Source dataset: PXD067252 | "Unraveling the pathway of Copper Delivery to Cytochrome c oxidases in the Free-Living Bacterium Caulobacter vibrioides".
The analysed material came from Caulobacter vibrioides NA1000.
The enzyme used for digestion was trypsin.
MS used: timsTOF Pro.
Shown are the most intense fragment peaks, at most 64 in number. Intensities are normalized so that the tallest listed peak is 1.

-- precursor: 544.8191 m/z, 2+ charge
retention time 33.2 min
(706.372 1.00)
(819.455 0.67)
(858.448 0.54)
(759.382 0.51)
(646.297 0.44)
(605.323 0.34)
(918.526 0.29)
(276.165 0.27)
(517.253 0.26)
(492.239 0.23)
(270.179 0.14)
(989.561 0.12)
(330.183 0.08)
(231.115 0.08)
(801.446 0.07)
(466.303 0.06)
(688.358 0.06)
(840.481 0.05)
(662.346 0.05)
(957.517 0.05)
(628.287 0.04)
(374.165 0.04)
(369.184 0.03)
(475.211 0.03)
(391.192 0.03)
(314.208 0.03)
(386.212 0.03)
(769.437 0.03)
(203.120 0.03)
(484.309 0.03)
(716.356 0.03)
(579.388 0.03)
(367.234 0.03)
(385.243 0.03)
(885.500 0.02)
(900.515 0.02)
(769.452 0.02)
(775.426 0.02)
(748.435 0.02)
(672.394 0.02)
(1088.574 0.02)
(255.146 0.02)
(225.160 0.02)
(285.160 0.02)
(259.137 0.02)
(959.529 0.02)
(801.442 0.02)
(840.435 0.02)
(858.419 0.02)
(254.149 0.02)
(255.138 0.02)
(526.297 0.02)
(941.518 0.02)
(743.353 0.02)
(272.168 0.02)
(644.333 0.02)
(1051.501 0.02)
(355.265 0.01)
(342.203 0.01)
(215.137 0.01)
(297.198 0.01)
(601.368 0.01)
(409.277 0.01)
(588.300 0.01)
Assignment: VAVLTITDTR [0.99]
Intensity explained: 56%
Backbone bonds with an ion: 8 of 9
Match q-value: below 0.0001
Assigned peaks:
(706.372 1.00) y6
(819.455 0.67) y7
(858.448 0.54) none
(759.382 0.51) none
(646.297 0.44) none
(605.323 0.34) y5
(918.526 0.29) y8
(276.165 0.27) y2
(517.253 0.26) none
(492.239 0.23) y4
(270.179 0.14) b3
(989.561 0.12) y9
(330.183 0.08) none
(231.115 0.08) none
(801.446 0.07) y7-H2O
(466.303 0.06) b5-H2O
(688.358 0.06) y6-H2O
(840.481 0.05) none
(662.346 0.05) none
(957.517 0.05) none
(628.287 0.04) none
(374.165 0.04) y3-NH3
(369.184 0.03) none
(475.211 0.03) y4-NH3
(391.192 0.03) y3
(314.208 0.03) int VLT
(386.212 0.03) none
(769.437 0.03) none
(203.120 0.03) none
(484.309 0.03) b5
(716.356 0.03) none
(579.388 0.03) b6-H2O
(367.234 0.03) none
(385.243 0.03) int AVLT
(885.500 0.02) none
(900.515 0.02) y8-H2O
(769.452 0.02) none
(775.426 0.02) none
(748.435 0.02) none
(672.394 0.02) none
(1088.574 0.02) none
(255.146 0.02) none
(225.160 0.02) none
(285.160 0.02) none
(259.137 0.02) y2-NH3
(959.529 0.02) none
(801.442 0.02) none
(840.435 0.02) none
(858.419 0.02) none
(254.149 0.02) none
(255.138 0.02) none
(526.297 0.02) none
(941.518 0.02) none
(743.353 0.02) none
(272.168 0.02) none
(644.333 0.02) none
(1051.501 0.02) none
(355.265 0.01) none
(342.203 0.01) none
(215.137 0.01) int LT
(297.198 0.01) none
(601.368 0.01) none
(409.277 0.01) none
(588.300 0.01) y5-NH3
Further peaks fit a co-eluting peptide: MVVIEMNPR (2+), giving b2 231.115, b3 330.183, y3 386.212, y4 517.253, y5 646.297, y6 759.382, y7 858.448, y8 957.517